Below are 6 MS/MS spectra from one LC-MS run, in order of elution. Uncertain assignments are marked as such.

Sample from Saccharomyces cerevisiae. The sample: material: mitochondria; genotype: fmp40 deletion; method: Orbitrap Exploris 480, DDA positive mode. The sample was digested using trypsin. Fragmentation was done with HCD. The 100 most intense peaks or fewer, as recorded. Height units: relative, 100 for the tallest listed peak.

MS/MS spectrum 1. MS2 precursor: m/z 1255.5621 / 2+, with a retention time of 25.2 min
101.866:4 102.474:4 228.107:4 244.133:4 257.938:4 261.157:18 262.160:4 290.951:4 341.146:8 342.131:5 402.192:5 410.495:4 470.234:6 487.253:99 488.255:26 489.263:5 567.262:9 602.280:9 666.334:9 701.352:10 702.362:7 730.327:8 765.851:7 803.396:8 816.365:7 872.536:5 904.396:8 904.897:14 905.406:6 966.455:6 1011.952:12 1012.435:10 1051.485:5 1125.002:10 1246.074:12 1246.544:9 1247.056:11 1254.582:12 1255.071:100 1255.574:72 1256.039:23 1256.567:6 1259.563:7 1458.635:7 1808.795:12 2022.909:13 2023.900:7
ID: RSHGEVHYYEAEAYDVDPENK as its M+2 isotope, probability 99%
PTMs: none
Bond coverage: 10 of 20
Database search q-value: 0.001
Source protein: External NADH-ubiquinone oxidoreductase 1, mitochondrial (NDE1, P40215)
Order taken from the database: R1-E5, Y9-E12, A13-Y14, P18-E19, N20-K21
What each peak is:
mz,ion
244.133,y2-17
261.157,y2
262.160,y2+i
341.146,PEN internal
342.131,DPE internal
470.234,y4-17
487.253,y4
488.255,y4+i
489.263,y4+2i
567.262,b5
602.280,y5
666.334,b6
701.352,y6
803.396,b7
816.365,y7
904.396,b15^2
904.897,b15^2+i
905.406,b15^2+2i
966.455,b8
1458.635,b12

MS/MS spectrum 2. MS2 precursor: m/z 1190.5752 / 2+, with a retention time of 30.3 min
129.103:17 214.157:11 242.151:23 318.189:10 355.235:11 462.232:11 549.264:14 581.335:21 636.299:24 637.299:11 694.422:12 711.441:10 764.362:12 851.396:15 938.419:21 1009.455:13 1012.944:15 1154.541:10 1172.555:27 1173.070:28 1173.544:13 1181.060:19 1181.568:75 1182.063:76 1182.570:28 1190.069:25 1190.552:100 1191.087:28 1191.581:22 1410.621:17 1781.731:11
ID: QLIKDIEEGTNEASSQSSSNNK as its M+1 isotope, probability 99%
PTMs: none
Bond coverage: 11 of 21
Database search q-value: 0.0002
Source protein: Large ribosomal subunit protein mL50 (MRPL13, Q02204)
Order taken from the database: Q1-L2, K4-I6, G9-E12, S19-K22
What each peak is:
mz,ion
129.103,y1-18
214.157,a2
242.151,b2
355.235,b3
462.232,y4
549.264,y5
581.335,b5-17
636.299,y6
637.299,y6+i
694.422,b6-17
711.441,b6
764.362,y7
851.396,y8
938.419,y9
1009.455,y10
1012.944,y19^2
1181.060,prec-18^2
1181.568,prec-17^2
1182.063,prec-17^2+i
1182.570,prec-17^2+2i
1190.069,prec^2
1410.621,y14

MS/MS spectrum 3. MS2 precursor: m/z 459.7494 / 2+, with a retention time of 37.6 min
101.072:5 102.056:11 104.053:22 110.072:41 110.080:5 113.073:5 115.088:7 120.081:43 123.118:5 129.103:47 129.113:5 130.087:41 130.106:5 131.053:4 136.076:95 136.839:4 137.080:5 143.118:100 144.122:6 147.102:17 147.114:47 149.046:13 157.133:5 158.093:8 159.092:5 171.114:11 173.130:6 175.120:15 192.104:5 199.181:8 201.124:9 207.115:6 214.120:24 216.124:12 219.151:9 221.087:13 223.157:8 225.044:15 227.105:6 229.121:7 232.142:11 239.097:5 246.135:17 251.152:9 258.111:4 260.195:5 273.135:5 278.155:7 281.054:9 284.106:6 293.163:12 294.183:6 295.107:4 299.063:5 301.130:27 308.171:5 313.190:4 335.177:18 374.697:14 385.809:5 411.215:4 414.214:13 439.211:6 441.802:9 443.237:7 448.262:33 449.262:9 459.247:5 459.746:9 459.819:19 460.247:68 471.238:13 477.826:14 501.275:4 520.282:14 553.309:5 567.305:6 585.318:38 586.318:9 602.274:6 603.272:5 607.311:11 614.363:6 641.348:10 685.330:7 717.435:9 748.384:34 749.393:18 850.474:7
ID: GLYHLGMK, probability 99%
PTMs: none
Mass error: +5.4 ppm
Bond coverage: 6 of 7
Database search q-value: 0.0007
Source protein: Uncharacterized mitochondrial membrane protein FMP10 (FMP10, P40098)
Order taken from the database: G1-L2
What each peak is:
mz,ion
104.053,immonium M
110.072,immonium H
129.103,y1-18
130.087,y1-17
130.106,y1-18+i
136.076,immonium Y
137.080,immonium Y+i
143.118,a2
144.122,a2+i
147.114,y1
171.114,b2
216.124,y4-17^2
223.157,HL-28 internal
251.152,HL internal
273.135,YH-28 internal
278.155,y2
293.163,y5^2
301.130,YH internal
308.171,HLG internal
335.177,y3
374.697,y6^2
414.214,LYH internal
448.262,y4
449.262,y4+i
459.746,prec^2
471.238,b4
585.318,y5
586.318,y5+i
641.348,b6
748.384,y6
749.393,y6+i

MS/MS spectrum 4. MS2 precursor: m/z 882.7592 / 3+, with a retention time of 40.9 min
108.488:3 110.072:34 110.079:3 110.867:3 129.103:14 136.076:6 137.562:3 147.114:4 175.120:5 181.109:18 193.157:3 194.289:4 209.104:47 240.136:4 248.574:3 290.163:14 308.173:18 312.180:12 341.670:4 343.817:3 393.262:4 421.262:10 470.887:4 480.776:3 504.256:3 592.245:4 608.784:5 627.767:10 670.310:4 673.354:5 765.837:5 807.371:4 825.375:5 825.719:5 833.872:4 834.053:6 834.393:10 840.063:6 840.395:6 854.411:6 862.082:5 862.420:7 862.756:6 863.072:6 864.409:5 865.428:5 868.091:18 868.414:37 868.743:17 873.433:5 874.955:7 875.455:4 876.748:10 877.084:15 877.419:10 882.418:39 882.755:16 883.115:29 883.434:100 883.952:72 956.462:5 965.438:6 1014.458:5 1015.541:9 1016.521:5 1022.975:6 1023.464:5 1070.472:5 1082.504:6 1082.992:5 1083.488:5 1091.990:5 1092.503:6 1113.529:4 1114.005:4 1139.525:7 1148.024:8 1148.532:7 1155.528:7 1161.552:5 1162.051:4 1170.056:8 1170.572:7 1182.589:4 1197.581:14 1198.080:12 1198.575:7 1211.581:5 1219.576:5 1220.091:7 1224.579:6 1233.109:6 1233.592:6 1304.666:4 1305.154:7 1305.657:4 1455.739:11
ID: HAVLHDQQSEAIYTPLSTLNNEK with a calcium ion in place of two protons (+37.947 Da) (unlocalised), probability 40%
What each peak is:
mz,ion
110.072,immonium H
129.103,y1-18
136.076,immonium Y
147.114,y1
181.109,a2
209.104,b2
290.163,b3-18
308.173,b3
393.262,a4
421.262,b4
592.245,b10^2
627.767,b11^2
673.354,b6
765.837,b13^2
807.371,b14-18^2
876.748,prec-18^3
877.084,prec-18^3+i
877.419,prec-18^3+2i
882.755,prec^3
1015.541,y9
1113.529,y19^2
1161.552,y20-17^2
1162.051,y20-17^2+i
1170.056,y20^2
1219.576,y21^2

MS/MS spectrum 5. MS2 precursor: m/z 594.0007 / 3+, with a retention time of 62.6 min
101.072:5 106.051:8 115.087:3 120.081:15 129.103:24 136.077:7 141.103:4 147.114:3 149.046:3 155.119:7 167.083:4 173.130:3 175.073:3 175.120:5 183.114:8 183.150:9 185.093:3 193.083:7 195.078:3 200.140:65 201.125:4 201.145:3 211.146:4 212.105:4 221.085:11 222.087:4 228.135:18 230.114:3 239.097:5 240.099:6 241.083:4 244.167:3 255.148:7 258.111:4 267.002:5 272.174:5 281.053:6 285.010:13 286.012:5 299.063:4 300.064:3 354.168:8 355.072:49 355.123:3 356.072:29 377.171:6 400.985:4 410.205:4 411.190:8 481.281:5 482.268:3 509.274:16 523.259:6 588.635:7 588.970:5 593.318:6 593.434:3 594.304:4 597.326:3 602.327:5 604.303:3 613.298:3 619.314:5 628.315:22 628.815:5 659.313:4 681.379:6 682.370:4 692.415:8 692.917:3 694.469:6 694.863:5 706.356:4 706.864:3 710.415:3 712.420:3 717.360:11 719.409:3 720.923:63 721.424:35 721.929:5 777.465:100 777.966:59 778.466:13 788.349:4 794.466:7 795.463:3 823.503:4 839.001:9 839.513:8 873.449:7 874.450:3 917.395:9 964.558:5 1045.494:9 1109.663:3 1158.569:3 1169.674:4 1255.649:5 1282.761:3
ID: RLFYTILGVN[Deamidated]GEQLR, probability 60%
What each peak is:
mz,ion
101.072,immonium Q
120.081,immonium F
136.077,immonium Y
175.120,y1
602.327,y5
681.379,b5
682.370,y12^2
717.360,y6
794.466,b6
795.463,b6+i
873.449,y8
874.450,y8+i
964.558,b8

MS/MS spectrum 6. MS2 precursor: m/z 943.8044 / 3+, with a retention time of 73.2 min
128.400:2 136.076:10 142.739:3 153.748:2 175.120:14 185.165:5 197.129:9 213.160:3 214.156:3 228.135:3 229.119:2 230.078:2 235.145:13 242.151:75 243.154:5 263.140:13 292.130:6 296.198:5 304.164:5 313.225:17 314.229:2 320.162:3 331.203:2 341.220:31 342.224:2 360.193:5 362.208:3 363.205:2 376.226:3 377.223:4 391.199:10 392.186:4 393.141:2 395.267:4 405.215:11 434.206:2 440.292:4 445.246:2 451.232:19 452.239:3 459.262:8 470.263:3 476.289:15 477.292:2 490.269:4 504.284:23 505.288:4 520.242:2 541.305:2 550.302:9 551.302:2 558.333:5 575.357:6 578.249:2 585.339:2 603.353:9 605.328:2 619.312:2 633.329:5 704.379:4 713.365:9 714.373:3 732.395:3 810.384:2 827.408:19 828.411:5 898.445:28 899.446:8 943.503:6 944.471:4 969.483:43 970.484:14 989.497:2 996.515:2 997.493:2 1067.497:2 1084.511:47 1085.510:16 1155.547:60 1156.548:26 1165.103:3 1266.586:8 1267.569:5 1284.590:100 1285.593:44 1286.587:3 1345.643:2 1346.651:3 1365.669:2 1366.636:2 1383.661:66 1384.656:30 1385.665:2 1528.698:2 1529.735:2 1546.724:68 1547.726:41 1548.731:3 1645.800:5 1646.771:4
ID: DNSLRPFMFDELPSQAQELVAQHR as its M+1 isotope, probability 35%; or MTEQYSVAVGEAANEHETAPRRNIR, probability 10%
The fragments do not clearly separate these candidates.
What each peak is (best match):
mz,ion
175.120,y1
230.078,b2